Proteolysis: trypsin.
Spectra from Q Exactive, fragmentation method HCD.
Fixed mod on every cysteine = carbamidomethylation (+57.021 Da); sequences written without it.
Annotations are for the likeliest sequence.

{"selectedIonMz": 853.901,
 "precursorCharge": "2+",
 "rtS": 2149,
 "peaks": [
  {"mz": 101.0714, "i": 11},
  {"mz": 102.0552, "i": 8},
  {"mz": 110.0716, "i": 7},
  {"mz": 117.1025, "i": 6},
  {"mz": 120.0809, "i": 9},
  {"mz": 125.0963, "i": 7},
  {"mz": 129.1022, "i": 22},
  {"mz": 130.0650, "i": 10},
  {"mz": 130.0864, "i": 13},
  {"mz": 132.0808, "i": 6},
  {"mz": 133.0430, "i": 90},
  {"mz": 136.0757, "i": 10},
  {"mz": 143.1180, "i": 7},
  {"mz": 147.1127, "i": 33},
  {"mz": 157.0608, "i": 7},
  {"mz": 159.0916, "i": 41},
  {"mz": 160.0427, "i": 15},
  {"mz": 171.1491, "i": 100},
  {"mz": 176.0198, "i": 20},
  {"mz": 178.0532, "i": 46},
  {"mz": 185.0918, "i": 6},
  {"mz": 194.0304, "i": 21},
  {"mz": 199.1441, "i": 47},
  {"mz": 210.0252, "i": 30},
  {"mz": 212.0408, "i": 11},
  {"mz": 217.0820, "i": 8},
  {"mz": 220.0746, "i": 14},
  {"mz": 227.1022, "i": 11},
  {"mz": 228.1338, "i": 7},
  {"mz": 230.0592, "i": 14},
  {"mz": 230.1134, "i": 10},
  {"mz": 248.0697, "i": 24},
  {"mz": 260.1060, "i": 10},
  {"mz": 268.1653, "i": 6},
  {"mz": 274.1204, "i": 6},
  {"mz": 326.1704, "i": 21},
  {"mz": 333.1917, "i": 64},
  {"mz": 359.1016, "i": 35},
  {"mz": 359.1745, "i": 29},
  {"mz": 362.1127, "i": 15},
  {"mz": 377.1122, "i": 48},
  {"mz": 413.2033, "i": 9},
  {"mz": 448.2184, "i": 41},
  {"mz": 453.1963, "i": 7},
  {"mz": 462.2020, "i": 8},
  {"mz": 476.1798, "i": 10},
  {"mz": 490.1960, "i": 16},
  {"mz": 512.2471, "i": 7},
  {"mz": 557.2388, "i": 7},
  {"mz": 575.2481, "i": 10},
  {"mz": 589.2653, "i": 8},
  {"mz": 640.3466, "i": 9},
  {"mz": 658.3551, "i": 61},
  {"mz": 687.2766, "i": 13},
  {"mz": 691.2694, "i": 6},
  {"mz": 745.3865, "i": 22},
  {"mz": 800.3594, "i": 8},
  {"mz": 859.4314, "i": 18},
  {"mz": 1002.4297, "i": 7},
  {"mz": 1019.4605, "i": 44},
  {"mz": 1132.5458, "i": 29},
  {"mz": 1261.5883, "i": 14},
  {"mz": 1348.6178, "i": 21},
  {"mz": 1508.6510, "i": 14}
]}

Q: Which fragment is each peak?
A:
171.1491 a2
133.0430 immonium C(cam)
333.1917 y2
658.3551 y5
377.1122 internal CSE
199.1441 b2
1019.4605 y8
159.0916 immonium W
448.2184 y3
359.1016 internal CSE-H2O
147.1127 y1
359.1745 b3
1132.5458 y9
248.0697 internal CS
745.3865 y6
129.1022 y1-H2O
1348.6178 y11
326.1704 internal PID
859.4314 y7
490.1960 internal CSEI
362.1127 internal CNS
230.0592 internal CS-H2O
1508.6510 y12
220.0746 internal CS-CO
1261.5883 y10
130.0864 y1-NH3
260.1060 internal VC
476.1798 internal VCSE
575.2481 b5
413.2033 internal SPID
640.3466 y5-H2O
217.0820 internal SE
102.0552 immonium E
557.2388 b5-H2O
1002.4297 y8-NH3
512.2471 internal PIDW
185.0918 internal SP
274.1204 internal IC

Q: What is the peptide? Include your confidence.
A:
#1 VVCSEICNSPIDWK (confidence 0.99)